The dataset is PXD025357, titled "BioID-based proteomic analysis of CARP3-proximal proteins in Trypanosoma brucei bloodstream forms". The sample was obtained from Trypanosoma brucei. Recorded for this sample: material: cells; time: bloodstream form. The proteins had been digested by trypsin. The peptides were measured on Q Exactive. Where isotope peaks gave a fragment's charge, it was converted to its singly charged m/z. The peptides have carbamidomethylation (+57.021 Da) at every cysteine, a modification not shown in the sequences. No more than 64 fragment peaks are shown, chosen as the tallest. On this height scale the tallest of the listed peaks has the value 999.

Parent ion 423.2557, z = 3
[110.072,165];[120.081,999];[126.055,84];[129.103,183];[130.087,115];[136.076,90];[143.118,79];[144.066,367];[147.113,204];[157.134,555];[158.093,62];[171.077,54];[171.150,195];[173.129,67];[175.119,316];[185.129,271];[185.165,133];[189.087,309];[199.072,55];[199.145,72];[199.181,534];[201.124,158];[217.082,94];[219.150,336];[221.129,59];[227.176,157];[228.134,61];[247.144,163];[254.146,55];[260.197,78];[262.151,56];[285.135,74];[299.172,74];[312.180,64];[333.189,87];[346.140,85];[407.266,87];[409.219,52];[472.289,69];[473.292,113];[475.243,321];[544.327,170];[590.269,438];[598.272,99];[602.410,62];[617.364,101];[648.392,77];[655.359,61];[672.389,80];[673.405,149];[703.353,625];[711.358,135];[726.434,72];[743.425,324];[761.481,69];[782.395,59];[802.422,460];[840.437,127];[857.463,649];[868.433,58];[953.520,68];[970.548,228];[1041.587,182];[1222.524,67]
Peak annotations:
y1 +K	147.11
y2 +L	260.20
y3 +F	407.27
y4 +H	544.33
y5 +Q	672.39
y6 +A	743.43
y7 +N	857.46
y8 +L	970.55
y9 +A	1041.59
b2 +IL	227.18
y1-H2O	129.10
y1-NH3	130.09
y5-NH3	655.36
y7-NH3	840.44
y8-NH3	953.52
a2	199.18
ALN internal	299.17
immonium H	110.07
immonium F	120.08
Candidate peptides:
#1 ILALNAQHFLK, confident
Modified residues: none
Formula: C60H98N16O14
Error: +0.3 ppm
Matched intensity: 39%
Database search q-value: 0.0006
Order taken from the database: none